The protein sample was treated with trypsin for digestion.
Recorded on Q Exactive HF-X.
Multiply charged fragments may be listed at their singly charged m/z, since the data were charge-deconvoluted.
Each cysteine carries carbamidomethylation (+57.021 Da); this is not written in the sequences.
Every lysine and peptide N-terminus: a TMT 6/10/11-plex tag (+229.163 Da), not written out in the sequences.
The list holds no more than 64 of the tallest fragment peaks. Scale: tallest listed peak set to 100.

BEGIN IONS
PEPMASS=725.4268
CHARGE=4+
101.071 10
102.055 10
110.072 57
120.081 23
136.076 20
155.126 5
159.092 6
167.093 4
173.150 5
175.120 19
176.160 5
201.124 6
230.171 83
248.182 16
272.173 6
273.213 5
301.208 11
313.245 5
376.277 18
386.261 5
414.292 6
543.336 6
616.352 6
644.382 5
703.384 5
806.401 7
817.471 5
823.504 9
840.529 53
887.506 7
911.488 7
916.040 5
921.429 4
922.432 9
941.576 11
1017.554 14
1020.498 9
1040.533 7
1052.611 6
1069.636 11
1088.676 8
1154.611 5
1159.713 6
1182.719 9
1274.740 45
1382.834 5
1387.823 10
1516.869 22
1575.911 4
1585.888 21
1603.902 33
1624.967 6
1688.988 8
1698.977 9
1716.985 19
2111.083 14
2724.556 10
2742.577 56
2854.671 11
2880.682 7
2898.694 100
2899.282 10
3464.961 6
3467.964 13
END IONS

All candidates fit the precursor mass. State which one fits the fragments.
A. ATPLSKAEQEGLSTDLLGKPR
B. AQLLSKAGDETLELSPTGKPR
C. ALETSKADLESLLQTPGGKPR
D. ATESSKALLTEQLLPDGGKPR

Which one? C, ALETSKADLESLLQTPGGKPR. Count of matched b and y ions: 4 for A, 4 for B, 19 for C and 5 for D.

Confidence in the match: 0.99
Annotation:
- 175.120: y1
- 272.173: y2
- 840.529: y6
- 941.576: y7
- 1069.636: y8
- 1182.719: y9
- 1382.834: y11
- 1624.967: y13
- 301.208: b1
- 414.292: b2
- 543.336: b3
- 644.382: b4
- 1088.676: b6
- 1159.713: b7
- 1274.740: b8
- 1387.823: b9
- 1516.869: b10
- 1603.902: b11
- 1716.985: b12
- 823.504: y6-NH3
- 1052.611: y8-NH3
- 1585.888: b11-H2O
- 1698.977: b12-H2O
- 273.213: a1
- 1575.911: a11
- 1688.988: a12
- 2898.694: precursor
- 101.071: imm Q
- 102.055: imm E
- 230.171: whole tag